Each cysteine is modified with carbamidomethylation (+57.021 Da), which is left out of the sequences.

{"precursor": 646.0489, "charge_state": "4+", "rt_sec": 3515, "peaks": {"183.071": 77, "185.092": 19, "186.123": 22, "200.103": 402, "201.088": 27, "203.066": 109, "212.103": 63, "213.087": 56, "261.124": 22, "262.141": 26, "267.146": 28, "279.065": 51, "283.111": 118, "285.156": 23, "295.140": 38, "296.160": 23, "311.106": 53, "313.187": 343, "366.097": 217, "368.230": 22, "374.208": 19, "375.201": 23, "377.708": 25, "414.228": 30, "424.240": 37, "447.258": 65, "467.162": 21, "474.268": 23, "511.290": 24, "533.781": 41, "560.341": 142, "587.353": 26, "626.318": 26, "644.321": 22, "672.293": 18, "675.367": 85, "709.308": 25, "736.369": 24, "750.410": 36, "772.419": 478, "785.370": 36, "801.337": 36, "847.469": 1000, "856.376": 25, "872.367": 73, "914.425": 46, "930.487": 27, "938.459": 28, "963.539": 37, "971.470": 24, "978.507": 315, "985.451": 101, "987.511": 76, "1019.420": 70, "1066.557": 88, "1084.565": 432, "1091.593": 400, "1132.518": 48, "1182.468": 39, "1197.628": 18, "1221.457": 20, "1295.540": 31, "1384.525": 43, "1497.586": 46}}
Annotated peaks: 203.066 = b2; 212.103 = internal PGG; 262.141 = y2; 366.097 = b3; 374.208 = internal YIP; 377.708 = y7-18(2+); 447.258 = y4; 511.290 = internal PDLGK; 533.781 = y11-18(2+); 560.341 = y5; 626.318 = internal PDLGKD; 675.367 = y6; 772.419 = y7; 930.487 = y9; 987.511 = y10; 1066.557 = y11-18; 1084.565 = y11; 1221.457 = b10; 1384.525 = b11
Plausible peptides:
* SDM[Dioxidation]FAENAWHYIPGGTPDLGKDK, probability 85%
Mods: dioxidation on M3 | Theoretical neutral mass: 2580.1591 Da | Mass error: +2.9 ppm | Observed mass: 2580.166 Da

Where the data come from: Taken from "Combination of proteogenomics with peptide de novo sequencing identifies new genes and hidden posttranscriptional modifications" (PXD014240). Sample origin: Sordaria macrospora. The sample: strain: R19027 (wild type); genotype: wild type; genome: PRJNA391581; material: mycelium; time: 7 days; medium: BMM liquid medium; method: trypsin digestion, pH 8. Proteins were proteolysed with trypsin.